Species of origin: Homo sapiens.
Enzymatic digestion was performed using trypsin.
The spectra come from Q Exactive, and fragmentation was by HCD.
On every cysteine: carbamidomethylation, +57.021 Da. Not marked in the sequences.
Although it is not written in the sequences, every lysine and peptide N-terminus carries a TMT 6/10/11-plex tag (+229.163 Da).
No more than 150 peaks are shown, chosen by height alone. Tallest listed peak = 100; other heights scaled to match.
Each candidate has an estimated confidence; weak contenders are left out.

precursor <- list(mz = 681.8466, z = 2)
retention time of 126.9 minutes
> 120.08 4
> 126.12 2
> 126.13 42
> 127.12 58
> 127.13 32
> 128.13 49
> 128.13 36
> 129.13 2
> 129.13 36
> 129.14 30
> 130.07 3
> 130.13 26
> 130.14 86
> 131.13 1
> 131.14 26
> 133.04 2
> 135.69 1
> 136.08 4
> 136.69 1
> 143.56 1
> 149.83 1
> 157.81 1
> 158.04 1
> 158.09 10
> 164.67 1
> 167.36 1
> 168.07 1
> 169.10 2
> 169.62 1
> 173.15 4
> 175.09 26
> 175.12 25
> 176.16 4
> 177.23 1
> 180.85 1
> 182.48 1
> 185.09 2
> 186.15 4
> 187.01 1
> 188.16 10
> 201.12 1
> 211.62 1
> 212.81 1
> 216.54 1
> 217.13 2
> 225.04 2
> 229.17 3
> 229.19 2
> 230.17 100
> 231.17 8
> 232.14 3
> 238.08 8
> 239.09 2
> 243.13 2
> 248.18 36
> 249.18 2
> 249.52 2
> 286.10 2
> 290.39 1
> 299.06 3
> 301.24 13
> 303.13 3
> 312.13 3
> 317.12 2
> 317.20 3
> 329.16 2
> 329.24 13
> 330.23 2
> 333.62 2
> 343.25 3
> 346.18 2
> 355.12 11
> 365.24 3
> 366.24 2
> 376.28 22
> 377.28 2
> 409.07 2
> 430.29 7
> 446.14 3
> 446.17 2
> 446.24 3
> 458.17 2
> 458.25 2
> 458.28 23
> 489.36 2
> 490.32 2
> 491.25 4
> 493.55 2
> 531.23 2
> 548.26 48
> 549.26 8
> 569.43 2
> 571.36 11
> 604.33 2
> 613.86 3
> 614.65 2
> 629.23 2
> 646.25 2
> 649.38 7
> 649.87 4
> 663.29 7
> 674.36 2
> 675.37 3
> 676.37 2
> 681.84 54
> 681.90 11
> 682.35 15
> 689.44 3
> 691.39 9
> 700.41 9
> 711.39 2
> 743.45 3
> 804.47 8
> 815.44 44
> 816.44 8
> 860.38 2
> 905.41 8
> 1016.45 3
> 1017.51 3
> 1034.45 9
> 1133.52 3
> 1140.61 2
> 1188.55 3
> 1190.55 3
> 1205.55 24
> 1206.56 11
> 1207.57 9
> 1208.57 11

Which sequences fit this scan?
  VELEDW(ox)NGR: 90%

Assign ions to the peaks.
reporter 126.12; reporter 126.13; reporter 127.12; reporter 127.13; reporter 128.13; reporter 128.13; reporter 129.13; reporter 129.13; reporter 129.14; reporter 130.13; reporter 130.14; reporter 131.13; reporter 131.14; y1-NH3+ 158.09; y1+ 175.12; intact tag 230.17; intact tag isotope 231.17; y2+ 232.14; a1+ 301.24; y3-NH3+ 329.16; b1+ 329.24; y3+ 346.18; a2+ 430.29; b2+ 458.28; y4-NH3+ 531.23; y4+ 548.26; y4+ isotope 549.26; b3+ 571.36; y5-NH3+ 646.25; y5+ 663.29; prec++ 681.84; prec++ isotope 682.35; b4+ 700.41; b5+ 815.44; b5+ isotope 816.44; y7+ 905.41; y8-H2O+ 1016.45; b6+ 1017.51; y8+ 1034.45

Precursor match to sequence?
The computed m/z is 681.8462; the error is therefore +0.6 ppm.

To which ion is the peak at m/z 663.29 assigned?
The ion observed at m/z 663.29 is y5+. It represents the last 5 residues (DWNGR), charge 1+.

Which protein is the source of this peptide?
Fibrinogen gamma chain (FGG, P02679), residues 274 to 282.